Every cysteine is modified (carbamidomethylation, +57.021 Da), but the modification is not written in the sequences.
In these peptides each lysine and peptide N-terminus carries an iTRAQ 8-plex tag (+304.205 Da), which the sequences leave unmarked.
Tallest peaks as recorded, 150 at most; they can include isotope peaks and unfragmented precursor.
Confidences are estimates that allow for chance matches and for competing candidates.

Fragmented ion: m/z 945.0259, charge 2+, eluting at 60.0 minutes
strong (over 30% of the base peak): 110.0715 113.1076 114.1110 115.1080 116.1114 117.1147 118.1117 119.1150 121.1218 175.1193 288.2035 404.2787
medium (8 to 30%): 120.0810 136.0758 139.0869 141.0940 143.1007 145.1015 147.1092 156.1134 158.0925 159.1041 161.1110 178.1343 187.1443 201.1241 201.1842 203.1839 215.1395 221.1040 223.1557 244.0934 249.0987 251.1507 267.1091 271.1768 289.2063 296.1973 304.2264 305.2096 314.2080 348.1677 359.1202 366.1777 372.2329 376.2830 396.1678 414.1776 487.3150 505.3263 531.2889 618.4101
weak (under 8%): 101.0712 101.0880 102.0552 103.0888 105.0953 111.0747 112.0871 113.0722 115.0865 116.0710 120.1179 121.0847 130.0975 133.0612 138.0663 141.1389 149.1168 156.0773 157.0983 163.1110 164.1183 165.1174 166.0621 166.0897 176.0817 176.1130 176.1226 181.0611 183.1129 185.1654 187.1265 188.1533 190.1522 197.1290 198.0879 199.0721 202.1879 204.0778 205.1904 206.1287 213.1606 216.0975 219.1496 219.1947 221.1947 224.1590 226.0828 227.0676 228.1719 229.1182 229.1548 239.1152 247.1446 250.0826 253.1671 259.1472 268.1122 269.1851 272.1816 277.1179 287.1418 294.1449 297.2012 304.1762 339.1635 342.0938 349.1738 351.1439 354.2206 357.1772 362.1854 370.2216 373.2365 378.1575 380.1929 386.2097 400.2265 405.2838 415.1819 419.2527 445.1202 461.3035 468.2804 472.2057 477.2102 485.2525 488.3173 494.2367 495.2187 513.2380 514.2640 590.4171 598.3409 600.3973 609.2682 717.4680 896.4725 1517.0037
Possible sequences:
1. EKYSLEQDIR (0.40)
2. VTLVFEHIDQDLR (0.15)
Another sequence also explains some of the peaks.
Precursor neutral mass: 1888.037 Da
Peak identities, assuming the first:
y1 175.1193
y2 288.2035
y4 531.2889
y1-NH3 158.0925
y2-NH3 271.1768
y3-NH3 386.2097
y4-NH3 514.2640
internal QDI 357.1772
imm Q 101.0712
imm E 102.0552
imm R-NH3 112.0871
imm Y 136.0758
tag ion 305.2096
tag reporter 113.1076
tag reporter 114.1110
tag reporter 115.1080
tag reporter 116.1114
tag reporter 117.1147
tag reporter 118.1117
tag reporter 119.1150
tag reporter 120.1179
tag reporter 121.1218
y1 iso1 176.1226
y2-NH3 iso1 272.1816
y2 iso1 289.2063

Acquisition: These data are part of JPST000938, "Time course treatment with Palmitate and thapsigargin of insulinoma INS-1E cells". Taxon: Rattus rattus. Sample conditions: material: INS-1E insulinoma cells; strain: INS-1E. Proteolysis was carried out with trypsin. MS/MS on LTQ Orbitrap Velos, fragmentation by HCD.